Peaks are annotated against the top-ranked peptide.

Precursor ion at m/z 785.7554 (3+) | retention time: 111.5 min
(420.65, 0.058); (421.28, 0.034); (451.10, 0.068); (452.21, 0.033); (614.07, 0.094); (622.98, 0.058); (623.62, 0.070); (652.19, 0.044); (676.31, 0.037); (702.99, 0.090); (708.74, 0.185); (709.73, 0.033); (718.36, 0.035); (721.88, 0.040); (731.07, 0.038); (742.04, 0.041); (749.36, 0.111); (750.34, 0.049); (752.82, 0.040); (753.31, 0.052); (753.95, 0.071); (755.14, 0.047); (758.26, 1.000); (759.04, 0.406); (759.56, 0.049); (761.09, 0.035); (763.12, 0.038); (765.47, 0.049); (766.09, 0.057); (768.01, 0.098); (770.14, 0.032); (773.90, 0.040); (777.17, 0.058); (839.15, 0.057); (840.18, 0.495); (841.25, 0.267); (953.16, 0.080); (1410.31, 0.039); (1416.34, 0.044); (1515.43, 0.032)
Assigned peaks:
y4^2 420.65
y1 451.10
y2 614.07
b8^2 622.98
b10^2 708.74
b11-18^2 749.36
b11^2 758.26
y11^2 770.14
y4 840.18
y4+i 841.25
b14^2 953.16
b10 1416.34
b11 1515.43
Peptide call: (+304.21)-HIFNTNDVGNVPEYK(+304.21) (prob. 99%)
Mods: a TMTpro tag on the N-terminus and a TMTpro tag on K15 | Calculated mass: 2354.2516 Da | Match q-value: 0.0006 | Order taken from the database: H1-N4, T5-V8, G9-N10, P12-E13

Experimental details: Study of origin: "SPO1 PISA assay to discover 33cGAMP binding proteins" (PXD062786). The specimen is from Bacillus phage SPO1. Sample conditions: material: phage-infected cell lysate; extract: soluble protein after heat treatment (PISA); multiplexed conditions: buffer control, 3′3′-cGAMP 200 µM, 3′3′-cGG 200 µM; heat gradient 48–58 °C. The digestion used trypsin. Instrument = Orbitrap Eclipse; fragmentation = CID. Fragment tolerance: 0.5 m/z.